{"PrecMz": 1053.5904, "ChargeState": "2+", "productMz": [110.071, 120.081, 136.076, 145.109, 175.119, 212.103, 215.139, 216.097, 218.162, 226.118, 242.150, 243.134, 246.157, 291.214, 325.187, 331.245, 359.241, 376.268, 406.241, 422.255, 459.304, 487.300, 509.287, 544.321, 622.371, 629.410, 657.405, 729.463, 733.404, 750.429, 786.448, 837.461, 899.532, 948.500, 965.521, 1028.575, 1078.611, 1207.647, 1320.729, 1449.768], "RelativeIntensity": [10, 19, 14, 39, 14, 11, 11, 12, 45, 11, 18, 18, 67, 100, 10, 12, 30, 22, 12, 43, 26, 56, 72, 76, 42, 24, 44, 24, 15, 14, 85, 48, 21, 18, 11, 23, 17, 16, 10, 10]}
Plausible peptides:
- [+144.1021]-TLQGLEIELQSQLSMK[+144.1021], 0.70
- [+144.1021]-TIQGLEIELQSQLSMK[+144.1021], 0.30
The I/L forms fit the peaks equally well.
Measured neutral mass: 2105.166 Da
What each peak is under the best match: tag ion at 145.109 | internal LE-CO at 215.139 | internal QS at 216.097 | a1 at 218.162 | internal LQ at 242.150 | internal LE at 243.134 | b1 at 246.157 | y1 at 291.214 | a2 at 331.245 | b2 at 359.241 | y2 at 422.255 | a3 at 459.304 | b3 at 487.300 | y3 at 509.287 | b4 at 544.321 | y4 at 622.371 | a5 at 629.410 | b5 at 657.405 | y5-NH3 at 733.404 | y5 at 750.429 | b6 at 786.448 | y6 at 837.461 | b7 at 899.532 | y7-NH3 at 948.500 | y7 at 965.521 | b8 at 1028.575 | y8 at 1078.611 | y9 at 1207.647 | y10 at 1320.729 | y11 at 1449.768

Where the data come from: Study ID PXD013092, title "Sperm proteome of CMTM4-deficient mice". Sample: Mus musculus. Sample conditions: material: sperm; itraq mix: Cmtm4 knockout and wild type. Digestion of the proteins employed trypsin. Instrument | Q Exactive.